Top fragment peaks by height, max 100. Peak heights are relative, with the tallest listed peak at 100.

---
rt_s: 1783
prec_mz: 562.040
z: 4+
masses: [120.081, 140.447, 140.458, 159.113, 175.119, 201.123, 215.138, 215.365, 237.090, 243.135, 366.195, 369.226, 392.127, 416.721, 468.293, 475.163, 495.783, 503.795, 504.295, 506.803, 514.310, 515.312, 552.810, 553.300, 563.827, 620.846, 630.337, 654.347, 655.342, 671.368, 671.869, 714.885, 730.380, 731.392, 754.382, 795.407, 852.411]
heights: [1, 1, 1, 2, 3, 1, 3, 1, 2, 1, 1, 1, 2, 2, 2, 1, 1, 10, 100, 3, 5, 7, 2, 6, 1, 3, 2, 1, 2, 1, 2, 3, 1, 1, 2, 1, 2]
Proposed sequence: EILSVDC[Carbamidomethyl]STNNPSQAK[Carbamidomethyl]LRR, probability 35%
Precursor neutral mass: 2244.131 Da
Peak labels: y(8)++ at 506.803 | y(10)++ at 620.846 | y(12)++ at 714.885 | y(1) at 175.119 | a(2) at 215.138 | y(14)++ at 852.411 | y(11)++ isotope at 671.869 | y(11)++ at 671.368 | b(2) at 243.135 | y(9)++ at 563.827

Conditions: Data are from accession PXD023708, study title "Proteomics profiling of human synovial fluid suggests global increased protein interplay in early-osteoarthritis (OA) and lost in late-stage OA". The analysed material came from Homo sapiens. Experimental condition: material: synovial fluid; clinical group: knee osteoarthritis. Protease: trypsin. Fragmentation: HCD; instrument: Q Exactive HF-X.